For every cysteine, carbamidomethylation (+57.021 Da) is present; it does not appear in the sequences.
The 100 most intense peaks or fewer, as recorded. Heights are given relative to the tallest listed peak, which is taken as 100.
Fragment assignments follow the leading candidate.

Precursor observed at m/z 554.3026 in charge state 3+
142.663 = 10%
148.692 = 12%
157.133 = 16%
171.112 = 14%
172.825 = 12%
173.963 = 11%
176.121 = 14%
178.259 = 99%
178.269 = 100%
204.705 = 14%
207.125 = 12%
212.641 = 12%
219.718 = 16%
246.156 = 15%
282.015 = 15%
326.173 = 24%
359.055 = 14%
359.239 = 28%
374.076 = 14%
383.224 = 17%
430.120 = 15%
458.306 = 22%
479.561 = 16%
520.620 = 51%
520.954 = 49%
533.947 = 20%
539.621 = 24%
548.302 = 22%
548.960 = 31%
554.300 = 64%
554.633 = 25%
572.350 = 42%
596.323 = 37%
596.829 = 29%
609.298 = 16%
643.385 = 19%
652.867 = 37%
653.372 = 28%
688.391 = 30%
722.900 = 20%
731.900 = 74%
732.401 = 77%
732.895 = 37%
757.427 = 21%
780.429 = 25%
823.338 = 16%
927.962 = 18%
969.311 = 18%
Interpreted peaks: 246.156: y2, 359.239: y3, 458.306: y4, 572.350: y5, 643.385: y6, 757.427: y7, 596.323: y11(2+), 652.867: y12(2+), 688.391: y13(2+), 731.900: y14(2+), 780.429: y15(2+), 520.620: y15(3+), 722.900: y14-H2O(2+), 171.112: a2, 548.302: p-H2O(3+), 554.300: p(3+), 520.954: y15(3+) isotope, 554.633: p(3+) isotope, 596.829: y11(2+) isotope, 653.372: y12(2+) isotope, 732.401: y14(2+) isotope
Ranked matches:
* TPSALAILDNANVLAR with a sodium ion in place of a proton (+21.982 Da); the site is not settled - fairly confident, 90%
Protein: Fructose-bisphosphate aldolase (ALDOC, A0A096P398) | Residues: 158-173

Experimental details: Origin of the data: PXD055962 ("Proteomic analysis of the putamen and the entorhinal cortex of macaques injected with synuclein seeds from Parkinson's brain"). Experimental condition: organism: Papio (baboon). Cleavage enzyme: trypsin. Acquired on Orbitrap Fusion Lumos with HCD.